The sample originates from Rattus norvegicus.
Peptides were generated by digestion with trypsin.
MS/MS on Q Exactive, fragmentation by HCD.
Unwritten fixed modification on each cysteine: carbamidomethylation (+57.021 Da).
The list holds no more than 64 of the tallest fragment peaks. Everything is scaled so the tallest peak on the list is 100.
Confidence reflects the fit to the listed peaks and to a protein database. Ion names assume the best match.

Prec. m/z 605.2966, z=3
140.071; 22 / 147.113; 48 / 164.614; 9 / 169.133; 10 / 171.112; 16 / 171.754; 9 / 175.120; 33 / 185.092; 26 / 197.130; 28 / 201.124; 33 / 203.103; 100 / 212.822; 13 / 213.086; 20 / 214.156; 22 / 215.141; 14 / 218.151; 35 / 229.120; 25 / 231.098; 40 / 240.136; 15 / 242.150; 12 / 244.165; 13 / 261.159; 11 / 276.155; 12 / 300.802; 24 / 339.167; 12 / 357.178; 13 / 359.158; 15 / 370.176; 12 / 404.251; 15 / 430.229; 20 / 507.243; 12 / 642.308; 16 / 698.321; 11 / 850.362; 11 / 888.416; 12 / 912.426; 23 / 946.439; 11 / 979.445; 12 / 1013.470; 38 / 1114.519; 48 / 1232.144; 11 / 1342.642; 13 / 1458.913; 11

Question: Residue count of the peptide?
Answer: A total of 15 residues.

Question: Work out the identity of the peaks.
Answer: y1 +K 147.113, y2 +E 276.155, y3 +K 404.251, y7 912.426, y8 +T 1013.470, y8(2+) 507.243, y9 +T 1114.519, y11 +DI 1342.642, b2 +TE 231.098, b3 +Q 359.158, b2-H2O 213.086, a2 203.103, internal IT-H2O 197.130, internal LD-CO 201.124, internal QL-CO 214.156, internal IT 215.141, internal LD 229.120, internal QL 242.150, internal QLD 357.178

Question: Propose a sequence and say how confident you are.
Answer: TEQLDITTSEYEKEK
Posterior probability: 99%

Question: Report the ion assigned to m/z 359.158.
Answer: mz=359.158; ion=b3; description=the first 3 residues (TEQ), charge 1+

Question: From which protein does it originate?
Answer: 60 kDa heat shock protein, mitochondrial (Hspd1, P63039), residues 375 to 389; number of other genes with the same peptide: 1.

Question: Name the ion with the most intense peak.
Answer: The peak at m/z 203.103 comes from a2, that is, the first 2 residues (TE), charge 1+, minus CO.